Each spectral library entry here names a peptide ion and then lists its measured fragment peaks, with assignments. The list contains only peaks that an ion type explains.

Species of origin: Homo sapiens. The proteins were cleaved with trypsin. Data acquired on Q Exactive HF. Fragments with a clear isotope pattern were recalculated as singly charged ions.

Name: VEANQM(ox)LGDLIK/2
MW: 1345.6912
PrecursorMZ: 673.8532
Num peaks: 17
147.113 525 y1
201.123 937 a2
229.118 999 b2
260.196 198 y2
272.162 105 a3
286.138 94 LGD internal
300.155 199 b3
373.280 151 y3
399.223 139 LGDL internal
545.328 414 y5
658.418 366 y6
741.451 137 y7-CH4SO
916.483 125 y8-NH3
983.550 250 y9-CH4SO
1047.558 96 y9
1054.582 624 y10-CH4SO
1118.575 392 y10
Probability correct: 99%

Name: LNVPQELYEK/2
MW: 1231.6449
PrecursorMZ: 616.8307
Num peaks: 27
147.113 133 y1
198.125 43 PQ-CO internal
200.140 112 a2
211.108 229 b2-NH3
215.139 34 EL-CO internal
226.119 259 PQ internal
228.135 999 b2
243.135 28 EL internal
258.145 61 y2-H2O
276.155 95 y2
293.112 41 YE internal
327.206 33 b3
355.161 398 PQE internal
371.191 43 QEL internal
406.200 46 ELY internal
439.219 123 y3
468.245 244 PQEL internal
552.304 139 b5
631.308 68 PQELY internal
663.323 30 y5-H2O
681.346 156 b6
760.351 53 PQELYE internal
791.397 33 y6-H2O
792.376 75 y6-NH3
809.396 88 y6
906.458 661 y7
1005.531 29 y8
Probability correct: 99%

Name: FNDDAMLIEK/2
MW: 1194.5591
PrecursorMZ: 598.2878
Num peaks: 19
147.113 638 y1
234.123 182 a2
245.092 562 b2-NH3
258.145 885 y2-H2O
262.118 657 b2
276.155 918 y2
302.098 999 DDA internal
316.167 273 AML internal
318.113 329 DAM internal
345.104 184 NDD internal
360.119 202 b3-NH3
389.239 592 y3
416.140 293 NDDA internal
431.195 191 DAML internal
433.139 410 DDAM internal
502.322 397 y4
633.364 198 y5
916.447 638 y8-H2O
934.458 183 y8
Probability correct: 99%